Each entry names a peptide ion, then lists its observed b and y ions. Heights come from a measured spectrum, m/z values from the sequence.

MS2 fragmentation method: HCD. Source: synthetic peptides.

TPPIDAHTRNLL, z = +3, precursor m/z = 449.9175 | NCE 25
BEGIN PEAKS
{132.102, 1} (y1+)
{199.108, 10} (b2+)
{412.741, 8} (y7++)
{470.254, 3} (y8++)
{524.271, 2} (b5+)
{526.796, 4} (y9++)
{575.322, 100} (y10++)
{616.378, 4} (y5+)
{623.849, 13} (y11++)
{753.437, 2} (y6+)
{824.474, 1} (y7+)
{939.501, 4} (y8+)
END PEAKS

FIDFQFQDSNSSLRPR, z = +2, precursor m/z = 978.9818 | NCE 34
BEGIN PEAKS
{175.119, 19} (y1+)
{261.160, 13} (b2+)
{272.172, 21} (y2+)
{376.187, 29} (b3+)
{458.752, 25} (y8++)
{523.255, 6} (b4+)
{717.858, 6} (y12++)
{791.392, 100} (y13++)
{848.906, 8} (y14++)
{916.496, 37} (y8+)
{1031.523, 6} (y9+)
{1306.650, 8} (y11+)
{1685.792, 6} (b14+)
END PEAKS

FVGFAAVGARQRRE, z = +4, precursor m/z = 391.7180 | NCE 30
BEGIN PEAKS
{148.060, 2} (y1+)
{247.144, 9} (b2+)
{304.166, 6} (b3+)
{324.521, 1} (y8+++)
{348.200, 3} (y9+++)
{371.879, 15} (y10+++)
{420.904, 25} (b12+++)
{436.744, 12} (y7++)
{439.909, 100} (y12+++)
{472.932, 9} (y13+++)
{486.278, 17} (y8++)
{521.797, 41} (y9++)
{557.315, 97} (y10++)
{630.852, 7} (b12++)
{659.360, 21} (y12++)
END PEAKS

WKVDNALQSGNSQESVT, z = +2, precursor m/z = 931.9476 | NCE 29
BEGIN PEAKS
{120.066, 11} (y1+)
{219.134, 34} (y2+)
{306.166, 6} (y3+)
{315.182, 56} (b2+)
{414.250, 33} (b3+)
{435.209, 11} (y4+)
{521.769, 2} (b9++)
{529.277, 36} (b4+)
{563.267, 6} (y5+)
{607.302, 10} (b11++)
{643.320, 18} (b5+)
{650.818, 31} (b12++)
{714.847, 19} (b13++)
{779.368, 34} (b14++)
{821.364, 4} (y8+)
{822.884, 23} (b15++)
{827.441, 81} (b7+)
{872.418, 11} (b16++)
{908.396, 13} (y9+)
{955.500, 100} (b8+)
{1036.454, 16} (y10+)
{1042.532, 34} (b9+)
{1099.553, 16} (b10+)
{1149.538, 3} (y11+)
{1213.596, 41} (b11+)
{1300.628, 28} (b12+)
{1428.687, 21} (b13+)
{1557.729, 19} (b14+)
{1644.761, 8} (b15+)
END PEAKS

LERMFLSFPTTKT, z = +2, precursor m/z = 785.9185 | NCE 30
BEGIN PEAKS
{248.160, 32} (y2+)
{349.208, 14} (y3+)
{399.235, 5} (b3+)
{450.256, 4} (y4+)
{512.768, 4} (b8++)
{530.276, 2} (b4+)
{547.309, 39} (y5+)
{561.294, 4} (b9++)
{611.818, 4} (b10++)
{664.855, 5} (y11++)
{677.344, 7} (b5+)
{694.377, 5} (y6+)
{726.389, 4} (b12++)
{781.409, 7} (y7+)
{790.428, 20} (b6+)
{877.460, 27} (b7+)
{894.493, 4} (y8+)
{1024.528, 100} (b8+)
{1121.581, 2} (b9+)
{1172.602, 2} (y10+)
{1222.629, 29} (b10+)
{1323.677, 29} (b11+)
END PEAKS

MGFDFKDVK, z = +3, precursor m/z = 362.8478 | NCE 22
BEGIN PEAKS
{147.113, 17} (y1+)
{189.069, 8} (b2+)
{246.181, 90} (y2+)
{318.689, 60} (y5++)
{336.138, 4} (b3+)
{361.208, 9} (y3+)
{376.203, 6} (y6++)
{421.181, 6} (b7++)
{449.737, 9} (y7++)
{451.165, 12} (b4+)
{478.248, 100} (y8++)
{489.303, 8} (y4+)
{636.372, 7} (y5+)
{751.398, 16} (y6+)
END PEAKS

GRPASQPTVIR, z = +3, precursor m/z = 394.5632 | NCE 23
BEGIN PEAKS
{175.119, 3} (y1+)
{214.130, 5} (b2+)
{235.130, 8} (b5++)
{288.203, 9} (y2+)
{293.190, 50} (y5++)
{299.159, 19} (b6++)
{347.685, 2} (b7++)
{382.220, 19} (b4+)
{387.271, 14} (y3+)
{398.209, 3} (b8++)
{469.252, 20} (b5+)
{488.319, 17} (y4+)
{585.372, 100} (y5+)
{597.310, 36} (b6+)
END PEAKS

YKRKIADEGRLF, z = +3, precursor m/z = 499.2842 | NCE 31
BEGIN PEAKS
{166.086, 16} (y1+)
{288.684, 13} (b4++)
{292.166, 4} (b2+)
{345.227, 74} (b5++)
{380.745, 92} (b6++)
{435.271, 6} (y3+)
{438.259, 89} (b7++)
{448.267, 5} (b3+)
{492.293, 66} (y4+)
{502.780, 29} (b8++)
{576.362, 19} (b4+)
{602.844, 52} (y10++)
{609.341, 8} (b10++)
{621.336, 100} (y5+)
{665.883, 5} (b11++)
{666.891, 51} (y11++)
{689.446, 8} (b5+)
{736.362, 83} (y6+)
{760.483, 5} (b6+)
{807.400, 78} (y7+)
{920.484, 6} (y8+)
END PEAKS

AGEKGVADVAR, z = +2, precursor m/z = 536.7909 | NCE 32
BEGIN PEAKS
{129.066, 6} (b2+)
{175.119, 13} (y1+)
{246.156, 2} (y2+)
{258.108, 4} (b3+)
{345.224, 22} (y3+)
{386.203, 4} (b4+)
{408.240, 27} (y8++)
{443.225, 8} (b5+)
{460.251, 7} (y4+)
{472.762, 4} (y9++)
{501.272, 12} (y10++)
{531.289, 29} (y5+)
{542.293, 6} (b6+)
{613.330, 2} (b7+)
{630.357, 17} (y6+)
{687.378, 100} (y7+)
{728.357, 5} (b8+)
{815.473, 13} (y8+)
{827.426, 1} (b9+)
{944.516, 2} (y9+)
END PEAKS

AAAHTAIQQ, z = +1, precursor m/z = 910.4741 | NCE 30
BEGIN PEAKS
{351.178, 37} (b4+)
{452.225, 66} (b5+)
{523.262, 100} (b6+)
{636.346, 80} (b7+)
{697.363, 15} (y6+)
{764.405, 35} (b8+)
END PEAKS

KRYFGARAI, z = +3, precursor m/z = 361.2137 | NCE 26
BEGIN PEAKS
{132.102, 3} (y1+)
{203.139, 2} (y2+)
{244.153, 2} (y5++)
{298.171, 2} (b4++)
{317.687, 2} (y6++)
{359.240, 11} (y3+)
{430.277, 25} (y4+)
{440.251, 3} (b7++)
{448.267, 1} (b3+)
{477.269, 59} (y8++)
{487.299, 100} (y5+)
{634.367, 9} (y6+)
{797.430, 3} (y7+)
END PEAKS

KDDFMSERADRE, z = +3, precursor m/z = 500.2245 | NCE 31
BEGIN PEAKS
{244.129, 1} (b2+)
{304.162, 5} (y2+)
{323.667, 3} (y5++)
{359.156, 2} (b3+)
{431.704, 3} (y7++)
{490.226, 2} (y4+)
{497.225, 6} (y8++)
{570.759, 23} (y9++)
{598.256, 1} (b10++)
{628.272, 31} (y10++)
{685.786, 100} (y11++)
END PEAKS